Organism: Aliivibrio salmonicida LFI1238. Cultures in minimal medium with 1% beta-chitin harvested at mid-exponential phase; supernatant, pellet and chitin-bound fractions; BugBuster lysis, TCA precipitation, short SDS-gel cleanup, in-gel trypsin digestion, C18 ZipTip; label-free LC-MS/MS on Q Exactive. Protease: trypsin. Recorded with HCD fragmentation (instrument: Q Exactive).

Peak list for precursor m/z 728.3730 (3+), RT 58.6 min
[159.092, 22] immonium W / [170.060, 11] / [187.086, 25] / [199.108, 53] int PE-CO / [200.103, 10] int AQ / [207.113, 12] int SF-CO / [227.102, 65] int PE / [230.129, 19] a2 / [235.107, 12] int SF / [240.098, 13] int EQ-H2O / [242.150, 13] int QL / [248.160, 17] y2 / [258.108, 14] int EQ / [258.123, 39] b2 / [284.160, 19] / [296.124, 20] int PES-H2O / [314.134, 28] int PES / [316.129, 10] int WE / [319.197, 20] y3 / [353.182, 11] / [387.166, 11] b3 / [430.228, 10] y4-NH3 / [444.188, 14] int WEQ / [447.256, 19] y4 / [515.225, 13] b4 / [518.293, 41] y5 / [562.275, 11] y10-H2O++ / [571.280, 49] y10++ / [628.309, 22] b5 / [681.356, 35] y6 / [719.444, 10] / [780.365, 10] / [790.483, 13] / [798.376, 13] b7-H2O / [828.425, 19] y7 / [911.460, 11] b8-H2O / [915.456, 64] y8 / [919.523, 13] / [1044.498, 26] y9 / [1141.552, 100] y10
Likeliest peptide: AWEQLSTLLPESFYAQATK [very strong, 99%]
Formula: C101H151N23O31 | Calculated mass: 2182.0946 Da | Precursor mass error: +1.2 ppm | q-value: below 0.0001 | Protein match: Zinc-binding alcohol dehydrogenase (VSAL_I2972, B6EGU0) | Protein's organism: Aliivibrio salmonicida | Observed mass: 2182.097 Da